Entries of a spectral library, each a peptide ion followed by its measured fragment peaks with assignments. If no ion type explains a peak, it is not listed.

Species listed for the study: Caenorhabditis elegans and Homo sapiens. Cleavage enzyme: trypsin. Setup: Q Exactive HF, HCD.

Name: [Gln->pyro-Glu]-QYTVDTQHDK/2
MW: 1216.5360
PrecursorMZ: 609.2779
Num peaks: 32
84.045 127 a1
84.081 271 immonium K-NH3
101.071 168 immonium Q
110.072 851 immonium H
129.102 419 y1-H2O
130.086 280 y1-NH3
136.076 576 immonium Y
147.113 596 y1
173.129 568 int(TV-CO)
201.123 210 int(TV)
247.108 379 a2
253.093 195 int(HD)
262.140 225 y2
275.100 147 b2
316.150 110 int(TVD)
348.155 102 a3
358.140 228 b3-H2O
372.170 80 y6++
376.149 520 b3
381.188 76 y3-H2O
399.199 484 y3
421.703 163 y7++
457.208 93 b4-H2O
472.226 101 y8++
482.200 151 int(DTQH)
510.231 94 y4-NH3
527.259 82 y4
628.306 355 y5
725.323 150 y6-H2O
743.333 999 y6
842.402 253 y7
943.448 89 y8
Posterior probability: 99%

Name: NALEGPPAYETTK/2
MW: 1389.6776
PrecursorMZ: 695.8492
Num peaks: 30
102.056 139 immonium E
127.087 113 int(GP-CO)
129.102 260 y1-H2O
130.087 175 y1-NH3
136.076 283 immonium Y
147.113 359 y1
155.082 159 int(GP)
157.133 111 int(AL-CO)
158.093 801 a2
169.097 68 int(PA)
185.128 100 int(AL)
186.088 999 b2
215.139 301 int(LE-CO)
243.133 214 int(LE)
281.161 95 b3-H2O
282.143 198 b3-NH3
299.171 832 b3
300.156 92 int(LEG)
349.208 120 y3
453.731 162 y8++
478.248 176 y4
558.255 110 int(PPAYE)
641.313 250 y5
809.405 350 y7
888.446 63 y8-H2O
906.456 642 y8
963.479 738 y9
1074.513 193 y10-H2O
1092.520 342 y10
1205.605 135 y11
Posterior probability: 99%

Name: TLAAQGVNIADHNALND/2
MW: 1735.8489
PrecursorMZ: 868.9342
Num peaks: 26
143.082 158 int(AA)
186.087 71 int(QG)
187.144 999 a2
200.104 121 int(AQ)
215.139 922 b2
228.135 84 int(NI)
231.061 151 y2-NH3
248.087 156 y2
257.126 73 int(AQG)
268.166 133 b3-H2O
271.141 134 int(AAQ)
286.176 687 b3
328.162 69 int(AAQG)
357.212 178 b4
438.174 112 int(ADHN)
665.300 92 y6-H2O
666.288 74 y6-NH3
683.312 139 y6
798.339 86 y7
852.351 71 y8-NH3
1096.510 151 y10
1235.558 106 y12-NH3
1252.598 230 y12
1363.639 141 y13-NH3
1451.672 71 y14
1522.710 66 y15
Posterior probability: 99%

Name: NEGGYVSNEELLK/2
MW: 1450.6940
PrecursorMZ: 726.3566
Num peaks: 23
102.055 379 immonium E
129.103 396 y1-H2O
130.087 295 y1-NH3
136.076 834 immonium Y
147.113 638 y1
216.098 999 a2
226.082 456 b2-H2O
227.066 99 b2-NH3
244.093 936 b2
260.197 197 y2
278.114 114 int(GGY)
284.088 116 b3-NH3
301.114 172 b3
331.125 91 int(SNE)
358.136 229 b4
373.282 162 y3
460.168 163 int(SNEE)
502.325 214 y4
745.409 147 y6
832.442 799 y7
931.512 459 y8
1094.577 97 y9
1208.617 547 y11
Posterior probability: 99%